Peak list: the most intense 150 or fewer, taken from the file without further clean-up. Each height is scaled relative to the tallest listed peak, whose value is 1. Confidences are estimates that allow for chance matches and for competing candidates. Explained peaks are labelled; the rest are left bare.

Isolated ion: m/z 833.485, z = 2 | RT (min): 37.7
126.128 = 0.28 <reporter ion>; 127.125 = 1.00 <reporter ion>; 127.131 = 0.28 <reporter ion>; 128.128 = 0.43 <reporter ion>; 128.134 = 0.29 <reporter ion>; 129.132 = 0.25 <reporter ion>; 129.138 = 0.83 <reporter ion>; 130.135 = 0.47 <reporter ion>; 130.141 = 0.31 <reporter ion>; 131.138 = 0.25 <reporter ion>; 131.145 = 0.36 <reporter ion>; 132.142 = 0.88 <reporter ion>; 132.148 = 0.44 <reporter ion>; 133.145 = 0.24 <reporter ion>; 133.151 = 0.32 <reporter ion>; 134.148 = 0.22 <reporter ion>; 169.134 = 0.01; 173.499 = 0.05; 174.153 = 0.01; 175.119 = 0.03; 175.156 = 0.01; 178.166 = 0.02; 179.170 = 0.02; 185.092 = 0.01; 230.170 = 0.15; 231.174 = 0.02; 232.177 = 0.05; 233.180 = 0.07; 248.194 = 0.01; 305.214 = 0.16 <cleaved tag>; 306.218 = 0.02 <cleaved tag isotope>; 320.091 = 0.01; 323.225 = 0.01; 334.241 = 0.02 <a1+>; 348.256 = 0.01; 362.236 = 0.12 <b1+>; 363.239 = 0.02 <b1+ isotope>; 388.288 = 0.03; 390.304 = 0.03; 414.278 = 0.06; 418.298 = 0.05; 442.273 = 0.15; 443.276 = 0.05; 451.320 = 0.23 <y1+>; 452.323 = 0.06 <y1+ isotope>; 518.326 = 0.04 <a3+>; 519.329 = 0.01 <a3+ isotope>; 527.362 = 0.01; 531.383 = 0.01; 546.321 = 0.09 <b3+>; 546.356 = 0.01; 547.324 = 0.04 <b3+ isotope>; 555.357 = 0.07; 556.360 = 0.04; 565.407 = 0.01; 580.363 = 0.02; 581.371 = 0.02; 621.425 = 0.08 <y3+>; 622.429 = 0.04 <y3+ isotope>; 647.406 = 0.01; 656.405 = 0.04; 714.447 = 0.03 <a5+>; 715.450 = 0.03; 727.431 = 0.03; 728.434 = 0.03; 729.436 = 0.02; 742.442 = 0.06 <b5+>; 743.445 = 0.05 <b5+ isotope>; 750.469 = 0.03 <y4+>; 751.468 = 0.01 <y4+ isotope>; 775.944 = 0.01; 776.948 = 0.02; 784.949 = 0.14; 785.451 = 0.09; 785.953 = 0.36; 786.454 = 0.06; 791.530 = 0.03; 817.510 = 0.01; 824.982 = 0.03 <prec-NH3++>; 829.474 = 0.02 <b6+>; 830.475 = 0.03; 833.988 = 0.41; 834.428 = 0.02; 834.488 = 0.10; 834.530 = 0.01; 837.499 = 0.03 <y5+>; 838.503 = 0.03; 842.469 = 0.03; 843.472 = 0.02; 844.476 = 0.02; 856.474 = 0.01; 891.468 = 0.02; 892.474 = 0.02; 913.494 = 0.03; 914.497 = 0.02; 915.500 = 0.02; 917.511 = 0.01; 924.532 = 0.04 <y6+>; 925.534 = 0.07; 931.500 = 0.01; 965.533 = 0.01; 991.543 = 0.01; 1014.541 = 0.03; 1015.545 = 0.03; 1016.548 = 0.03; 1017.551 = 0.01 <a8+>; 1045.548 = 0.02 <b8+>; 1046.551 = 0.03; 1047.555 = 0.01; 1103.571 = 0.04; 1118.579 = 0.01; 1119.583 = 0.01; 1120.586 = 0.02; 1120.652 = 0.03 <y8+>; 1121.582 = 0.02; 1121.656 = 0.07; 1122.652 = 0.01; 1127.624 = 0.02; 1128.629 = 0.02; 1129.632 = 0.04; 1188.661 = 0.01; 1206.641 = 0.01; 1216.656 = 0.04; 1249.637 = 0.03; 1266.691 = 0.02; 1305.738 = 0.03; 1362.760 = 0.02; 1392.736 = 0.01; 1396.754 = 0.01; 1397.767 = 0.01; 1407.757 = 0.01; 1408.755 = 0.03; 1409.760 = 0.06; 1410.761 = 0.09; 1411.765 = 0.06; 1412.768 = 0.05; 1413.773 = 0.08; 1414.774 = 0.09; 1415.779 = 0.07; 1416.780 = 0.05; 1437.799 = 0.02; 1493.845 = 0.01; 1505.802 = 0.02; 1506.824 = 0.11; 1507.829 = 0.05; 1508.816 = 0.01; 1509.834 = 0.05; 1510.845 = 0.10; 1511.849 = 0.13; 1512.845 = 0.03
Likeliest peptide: (tmtpro)-GPSPVSSEGIK(tmtpro) (high)
Modifications: a TMTpro tag on the N-terminus and a TMTpro tag on K11; Chemical formula: C61[13C]14H126N14[15N]4O23; Bond coverage: 7 of 10; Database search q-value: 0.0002; Protein match: Solute carrier family 12 member 5 (Slc12a5, Q63633); Species: Rattus norvegicus; Residues whose order the peaks leave open: P2-S3, P4-V5, G9-I10

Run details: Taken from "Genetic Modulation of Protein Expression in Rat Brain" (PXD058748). The origin of the sample is Rattus norvegicus. Sample details: material: whole brain. Digestion: trypsin. Which instrument and fragmentation? Orbitrap Fusion and HCD.